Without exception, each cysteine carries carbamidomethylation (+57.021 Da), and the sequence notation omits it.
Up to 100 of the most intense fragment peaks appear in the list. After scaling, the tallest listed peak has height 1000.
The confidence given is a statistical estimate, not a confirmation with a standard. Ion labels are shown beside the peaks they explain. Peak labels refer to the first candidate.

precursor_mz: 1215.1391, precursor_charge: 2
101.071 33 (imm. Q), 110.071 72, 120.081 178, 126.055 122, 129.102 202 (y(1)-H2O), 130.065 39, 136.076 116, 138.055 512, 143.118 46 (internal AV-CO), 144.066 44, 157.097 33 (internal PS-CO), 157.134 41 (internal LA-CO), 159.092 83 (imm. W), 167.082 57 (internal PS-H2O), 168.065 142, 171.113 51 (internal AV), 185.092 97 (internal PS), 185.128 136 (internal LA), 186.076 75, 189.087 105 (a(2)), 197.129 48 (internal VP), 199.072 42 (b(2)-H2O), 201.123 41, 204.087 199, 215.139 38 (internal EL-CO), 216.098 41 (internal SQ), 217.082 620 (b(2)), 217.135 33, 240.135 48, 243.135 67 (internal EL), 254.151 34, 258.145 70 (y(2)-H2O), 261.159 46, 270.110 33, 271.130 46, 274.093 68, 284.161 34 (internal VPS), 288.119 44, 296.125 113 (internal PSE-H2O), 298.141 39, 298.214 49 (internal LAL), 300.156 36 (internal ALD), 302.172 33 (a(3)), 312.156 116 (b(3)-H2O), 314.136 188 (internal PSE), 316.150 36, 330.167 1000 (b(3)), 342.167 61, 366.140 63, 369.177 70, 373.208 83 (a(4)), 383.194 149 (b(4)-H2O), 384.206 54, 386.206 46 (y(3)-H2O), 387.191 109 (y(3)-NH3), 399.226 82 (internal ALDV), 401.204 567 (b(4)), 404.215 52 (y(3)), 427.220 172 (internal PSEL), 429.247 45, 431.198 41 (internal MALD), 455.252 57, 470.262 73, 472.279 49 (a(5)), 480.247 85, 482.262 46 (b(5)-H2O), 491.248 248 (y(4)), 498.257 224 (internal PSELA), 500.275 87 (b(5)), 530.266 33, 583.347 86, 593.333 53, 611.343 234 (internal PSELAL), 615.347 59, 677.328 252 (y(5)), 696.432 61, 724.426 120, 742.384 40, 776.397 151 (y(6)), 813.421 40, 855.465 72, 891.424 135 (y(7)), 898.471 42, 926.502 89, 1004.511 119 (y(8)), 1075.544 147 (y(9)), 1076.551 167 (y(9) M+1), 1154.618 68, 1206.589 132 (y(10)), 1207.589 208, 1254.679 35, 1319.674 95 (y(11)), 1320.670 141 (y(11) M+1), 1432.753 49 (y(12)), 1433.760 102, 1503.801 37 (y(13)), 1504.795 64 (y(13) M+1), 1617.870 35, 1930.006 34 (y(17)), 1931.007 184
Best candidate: SELAVPSELALLMALDVWSQEK (prob. 99%)
Modified residues: none | Formula: C109H177N25O35S | Theoretical neutral mass: 2428.2560 Da | Matched intensity: 65% | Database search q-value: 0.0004

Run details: Origin (species): Zalophus californianus. The sample was digested using trypsin. Data acquired on Orbitrap Fusion Lumos.